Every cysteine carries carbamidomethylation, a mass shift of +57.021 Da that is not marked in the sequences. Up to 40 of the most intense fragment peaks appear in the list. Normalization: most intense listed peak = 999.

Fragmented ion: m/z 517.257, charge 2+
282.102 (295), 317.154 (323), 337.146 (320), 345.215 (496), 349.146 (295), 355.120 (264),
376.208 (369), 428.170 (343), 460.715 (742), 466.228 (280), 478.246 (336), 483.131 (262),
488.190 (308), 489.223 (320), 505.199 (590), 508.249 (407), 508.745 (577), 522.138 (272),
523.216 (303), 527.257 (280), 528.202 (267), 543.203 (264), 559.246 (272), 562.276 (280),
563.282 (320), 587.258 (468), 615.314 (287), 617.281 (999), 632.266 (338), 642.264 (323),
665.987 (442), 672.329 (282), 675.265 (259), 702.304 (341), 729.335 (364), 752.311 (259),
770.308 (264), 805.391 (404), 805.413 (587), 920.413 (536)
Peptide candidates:
1. LDDKDNSVK, 95%
Elemental formula: C42H72N12O18; Calculated monoisotopic mass: 1032.5088 Da; Explained intensity: 20%; Bonds covered: 4 of 8; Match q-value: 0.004; Neutral mass: 1032.499 Da; Specificity: one end was not made by the enzyme; Order taken from the database: D3-K4, N6-K9
Fragment annotation: 562.276 y5; 805.413 y7; 460.715 y8 2+; 587.258 b5; 508.249 parent-H2O 2+; 508.745 parent-NH3 2+

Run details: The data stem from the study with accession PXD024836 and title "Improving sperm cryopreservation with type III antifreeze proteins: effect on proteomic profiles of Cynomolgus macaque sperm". Experimental condition: organism: Macaca fascicularis; material: sperm. Cleaved with trypsin. Measured on timsTOF Pro.